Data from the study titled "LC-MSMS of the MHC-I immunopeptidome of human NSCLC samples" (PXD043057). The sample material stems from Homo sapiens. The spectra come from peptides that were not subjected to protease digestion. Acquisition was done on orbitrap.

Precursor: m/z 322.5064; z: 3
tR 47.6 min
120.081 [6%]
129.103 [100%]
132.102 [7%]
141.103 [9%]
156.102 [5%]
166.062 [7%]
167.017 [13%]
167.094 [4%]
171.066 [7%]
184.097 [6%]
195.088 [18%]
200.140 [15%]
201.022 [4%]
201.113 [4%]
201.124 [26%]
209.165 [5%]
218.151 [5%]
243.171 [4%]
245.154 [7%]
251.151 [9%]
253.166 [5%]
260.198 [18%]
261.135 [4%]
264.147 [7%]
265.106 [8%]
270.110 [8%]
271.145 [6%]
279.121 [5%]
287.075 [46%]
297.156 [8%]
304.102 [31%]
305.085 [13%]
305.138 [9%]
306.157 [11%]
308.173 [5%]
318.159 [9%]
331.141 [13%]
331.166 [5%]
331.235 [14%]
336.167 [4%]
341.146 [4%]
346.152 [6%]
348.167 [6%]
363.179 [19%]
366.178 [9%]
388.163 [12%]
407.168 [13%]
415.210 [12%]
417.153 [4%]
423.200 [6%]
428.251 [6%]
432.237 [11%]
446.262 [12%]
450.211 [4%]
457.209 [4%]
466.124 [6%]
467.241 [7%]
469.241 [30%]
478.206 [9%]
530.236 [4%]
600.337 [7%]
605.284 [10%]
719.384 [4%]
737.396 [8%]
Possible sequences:
- DIHGPDAKL	0.90
- DIHGPEGKL	0.05
Formula: C42H68N12O14
Monoisotopic mass: 964.4978 Da
Error: -0.4 ppm
Cleavages seen: 7 of 8
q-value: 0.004
From protein: Neuroblast differentiation-associated protein AHNAK (AHNAK, Q09666)
Position in protein: 3268-3276
Taxon: Homo sapiens
Neutral mass: 964.497 Da
Order not fixed by the main ion series: D1-I2
Interpreted peaks (first sequence): 132.102 = y1+ | 201.124 = a2+ | 243.171 = y2-NH3+ | 260.198 = y2+ | 331.235 = y3+ | 348.167 = b3-H2O+ | 366.178 = b3+ | 423.200 = b4+ | 428.251 = y4-H2O+ | 446.262 = y4+ | 600.337 = y6+ | 719.384 = y7-H2O+ | 737.396 = y7+